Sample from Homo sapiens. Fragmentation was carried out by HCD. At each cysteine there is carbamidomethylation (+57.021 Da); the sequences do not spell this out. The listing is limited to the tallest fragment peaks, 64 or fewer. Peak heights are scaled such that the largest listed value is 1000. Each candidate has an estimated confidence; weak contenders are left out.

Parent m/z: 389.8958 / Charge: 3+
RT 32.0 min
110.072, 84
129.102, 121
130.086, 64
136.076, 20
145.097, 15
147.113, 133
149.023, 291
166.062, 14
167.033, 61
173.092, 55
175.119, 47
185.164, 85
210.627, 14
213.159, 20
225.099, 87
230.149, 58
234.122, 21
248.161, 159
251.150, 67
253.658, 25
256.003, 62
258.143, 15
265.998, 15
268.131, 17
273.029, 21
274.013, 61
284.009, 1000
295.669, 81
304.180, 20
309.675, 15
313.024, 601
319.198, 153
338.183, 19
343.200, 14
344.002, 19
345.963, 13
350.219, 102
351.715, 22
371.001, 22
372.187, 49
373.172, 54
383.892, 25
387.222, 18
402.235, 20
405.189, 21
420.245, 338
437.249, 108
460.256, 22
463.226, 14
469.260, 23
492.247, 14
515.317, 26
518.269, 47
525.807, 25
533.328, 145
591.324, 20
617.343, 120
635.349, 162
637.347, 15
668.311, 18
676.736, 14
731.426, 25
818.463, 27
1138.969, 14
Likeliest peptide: VIHSPTLTATK
ID confidence: almost certain, 99%
Not ruled out: -
Chemical formula: C52H90N14O16; Protein: Peroxisomal acyl-coenzyme A oxidase 2 (ACOX2, Q99424); Location: 179-189
Matched peaks: {"Imm-H": 110.072, "y_1-H2O": 129.102, "y_1-NH3": 130.086, "y_1": 147.113, "a_2": 185.164, "y_4^2": 210.627, "b_2": 213.159, "y_2-H2O": 230.149, "y_2": 248.161, "y_3": 319.198, "int(IHS)": 338.183, "b_3": 350.219, "precursor-H2O^3": 383.892, "int(TLTA)": 387.222, "y_4-H2O": 402.235, "y_4": 420.245, "b_4": 437.249, "y_9-H2O^2": 469.260, "y_5-H2O": 515.317, "y_10-H2O^2": 525.807, "y_5": 533.328, "b_6-H2O": 617.343, "b_6": 635.349, "y_7": 731.426, "y_8": 818.463}